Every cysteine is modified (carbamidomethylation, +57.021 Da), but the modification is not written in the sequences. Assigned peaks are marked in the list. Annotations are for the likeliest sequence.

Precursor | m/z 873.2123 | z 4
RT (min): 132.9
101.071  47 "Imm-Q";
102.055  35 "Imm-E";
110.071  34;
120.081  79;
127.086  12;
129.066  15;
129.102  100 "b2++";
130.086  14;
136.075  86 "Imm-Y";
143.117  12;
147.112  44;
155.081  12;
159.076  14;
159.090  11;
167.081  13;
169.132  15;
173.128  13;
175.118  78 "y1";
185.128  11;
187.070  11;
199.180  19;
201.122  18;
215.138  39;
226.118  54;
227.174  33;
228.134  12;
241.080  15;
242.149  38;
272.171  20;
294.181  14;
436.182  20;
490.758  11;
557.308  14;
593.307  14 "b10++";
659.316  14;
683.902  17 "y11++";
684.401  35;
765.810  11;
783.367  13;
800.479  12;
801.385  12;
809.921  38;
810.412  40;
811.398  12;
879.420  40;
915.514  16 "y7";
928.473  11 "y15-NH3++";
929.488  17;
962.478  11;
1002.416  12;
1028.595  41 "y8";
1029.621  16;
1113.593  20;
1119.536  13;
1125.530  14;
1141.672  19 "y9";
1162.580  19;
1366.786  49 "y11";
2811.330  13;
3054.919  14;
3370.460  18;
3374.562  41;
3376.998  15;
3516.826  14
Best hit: KKTQAEIEQEM[+15.9949]ATLQYTNPQLLEQLKIER (confidence 0.90)
Molecular formula: C151H253N41O51S
Intensity explained: 32%
Order not fixed by the main ion series: T3-E10, M11-N18, P19-Q20, E23-E28

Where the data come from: Origin (species): Homo sapiens. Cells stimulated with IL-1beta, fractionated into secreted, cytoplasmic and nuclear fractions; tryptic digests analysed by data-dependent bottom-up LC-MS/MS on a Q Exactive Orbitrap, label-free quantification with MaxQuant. Recorded for this sample: strain: HUVEC (primary human umbilical vein endothelial cells); material: endothelial cells; treatment: interleukin 1-beta; extract: nuclear protein fraction; method: label-free DDA, Q Exactive. Cleaved with trypsin. Fragmentation method: HCD.